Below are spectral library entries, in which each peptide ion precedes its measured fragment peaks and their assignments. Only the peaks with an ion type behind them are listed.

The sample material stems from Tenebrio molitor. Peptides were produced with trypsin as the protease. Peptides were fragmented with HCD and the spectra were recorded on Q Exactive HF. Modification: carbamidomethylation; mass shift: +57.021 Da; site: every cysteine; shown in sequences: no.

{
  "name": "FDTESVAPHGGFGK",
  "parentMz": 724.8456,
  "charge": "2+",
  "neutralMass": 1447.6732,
  "m_z": [110.072, 120.081, 129.102, 130.087, 147.113, 187.108, 204.134, 235.106, 258.145, 263.103, 300.118, 318.131, 346.141, 364.151, 408.224, 465.247, 496.230, 602.305, 699.357, 770.395, 869.461, 956.495, 1085.536, 1186.590],
  "intensity": [19, 56, 61, 20, 37, 39, 14, 21, 7, 35, 15, 9, 18, 20, 8, 33, 8, 30, 100, 60, 19, 48, 16, 13],
  "ion": ["immonium H", "immonium F", "y1-H2O", "y1-NH3", "y1", "y2-NH3", "y2", "a2", "internal SVA", "b2", "internal TES-H2O", "internal TES", "b3-H2O", "b3", "y4", "y5", "internal PHGGF", "y6", "y7", "y8", "y9", "y10", "y11", "y12"]
}
Certainty: 99%

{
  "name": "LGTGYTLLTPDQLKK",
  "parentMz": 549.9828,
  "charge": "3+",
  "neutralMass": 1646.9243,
  "m_z": [129.102, 130.086, 136.076, 143.118, 147.113, 171.113, 198.088, 216.098, 254.150, 275.208, 304.129, 322.140, 341.146, 364.719, 415.241, 454.229, 516.348, 575.283, 582.326, 593.297, 631.380, 660.376, 706.380, 728.431, 801.461, 829.477, 942.571, 1055.647, 1156.698],
  "intensity": [100, 21, 41, 30, 36, 28, 8, 72, 6, 11, 8, 12, 26, 32, 8, 20, 14, 28, 10, 8, 13, 6, 7, 100, 11, 53, 47, 16, 13],
  "ion": ["y1-H2O", "y1-NH3", "immonium Y", "a2", "y1", "b2", "internal GTG-H2O", "internal GTG", "b3-H2O", "y2", "internal TGY-H2O", "internal TGY", "internal PDQ", "y6²⁺", "y7²⁺", "internal PDQL", "y4", "b6-H2O", "internal PDQLK", "b6", "y5", "y11²⁺", "b7", "y6", "b8-H2O", "y7", "y8", "y9", "y10"]
}
Certainty: 99%

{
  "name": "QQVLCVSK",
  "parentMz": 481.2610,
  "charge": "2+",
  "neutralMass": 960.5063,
  "m_z": [129.102, 130.086, 133.043, 147.113, 185.165, 213.160, 216.134, 217.118, 232.112, 234.145, 239.114, 240.098, 257.125, 260.106, 274.121, 333.213, 338.182, 339.166, 347.140, 356.192, 373.191, 408.224, 451.268, 460.220, 472.256, 475.231, 476.219, 493.244, 606.328, 611.298, 705.396, 710.369, 797.394, 798.385, 815.410, 816.426],
  "intensity": [64, 30, 28, 52, 62, 17, 23, 4, 16, 90, 35, 95, 10, 14, 21, 42, 21, 40, 12, 5, 32, 6, 30, 4, 87, 4, 8, 100, 94, 37, 73, 13, 9, 5, 5, 14],
  "ion": ["y1-H2O", "y1-NH3", "immonium C(cam)", "y1", "internal VL-CO", "internal VL", "y2-H2O", "y2-NH3", "internal CV-CO", "y2", "b2-H2O", "b2-NH3", "b2", "internal CV", "internal LC", "y3", "b3-H2O", "b3-NH3", "internal CVS", "b3", "internal VLC", "y7-H2O²⁺", "b4-H2O", "internal LCVS", "parent-H2O²⁺", "y4-H2O", "y4-NH3", "y4", "y5", "b5-H2O", "y6", "b6-H2O", "b7-H2O", "b7-NH3", "b7", "y7-NH3"]
}
Certainty: 99%

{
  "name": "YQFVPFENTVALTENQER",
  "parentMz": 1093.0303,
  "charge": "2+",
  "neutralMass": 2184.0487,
  "m_z": [120.081, 136.076, 175.119, 197.129, 215.140, 217.134, 219.150, 245.128, 247.145, 264.135, 275.102, 276.134, 292.129, 374.170, 375.203, 411.200, 422.170, 439.197, 488.215, 510.272, 521.237, 538.264, 546.263, 589.265, 675.305, 688.333, 776.354, 815.392, 824.405, 889.438, 960.473, 1059.547, 1160.577, 1403.676, 1630.782, 1647.796, 1746.855, 1893.925],
  "intensity": [9, 28, 12, 3, 2, 5, 4, 4, 3, 3, 7, 2, 100, 6, 4, 2, 4, 68, 3, 7, 2, 4, 9, 3, 4, 3, 13, 2, 6, 12, 22, 10, 7, 7, 7, 83, 3, 3],
  "ion": ["immonium F", "immonium Y", "y1", "internal VP", "internal LT", "internal PF-CO", "internal FV-CO", "internal PF", "internal FV", "a2", "b2-NH3", "internal QF", "b2", "internal PFE", "internal QFV", "a3", "b3-NH3", "b3", "internal PFEN", "a4", "b4-NH3", "b4", "y4", "internal PFENT", "y5", "internal PFENTV", "y6", "y14-H2O²⁺", "y14²⁺", "y7", "y8", "y9", "y10", "y12", "y14-NH3", "y14", "y15", "y16"]
}
Certainty: 99%

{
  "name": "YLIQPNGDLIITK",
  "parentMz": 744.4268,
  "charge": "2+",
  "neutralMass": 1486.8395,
  "m_z": [129.103, 130.086, 136.076, 147.113, 248.161, 249.160, 277.155, 361.243, 384.152, 390.239, 474.329, 485.783, 497.234, 540.808, 610.318, 970.558, 1081.597],
  "intensity": [60, 13, 94, 28, 16, 78, 100, 13, 14, 13, 9, 10, 15, 12, 27, 87, 22],
  "ion": ["y1-H2O", "y1-NH3", "immonium Y", "y1", "y2", "a2", "b2", "y3", "internal PNGD", "b3", "y4", "y9²⁺", "internal PNGDL", "y10-H2O²⁺", "internal PNGDLI", "y9", "y10-NH3"]
}
Certainty: 99%

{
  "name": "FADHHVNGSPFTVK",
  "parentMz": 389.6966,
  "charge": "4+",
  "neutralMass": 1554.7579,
  "m_z": [110.072, 120.081, 129.102, 130.087, 147.113, 191.118, 219.112, 246.181, 287.173, 296.178, 346.175, 347.229, 411.188, 439.699, 474.209, 476.291, 483.215, 494.296, 573.339, 591.347, 608.256],
  "intensity": [11, 100, 41, 25, 45, 7, 4, 5, 3, 3, 3, 10, 6, 10, 8, 3, 8, 4, 3, 4, 4],
  "ion": ["immonium H", "immonium F", "y1-H2O", "y1-NH3", "y1", "a2", "b2", "y2", "y5-H2O²⁺", "y5²⁺", "internal PFT", "y3", "b7²⁺", "b8²⁺", "b9-H2O²⁺", "y4-H2O", "b9²⁺", "y4", "y5-H2O", "y5", "b5"]
}
Certainty: 99%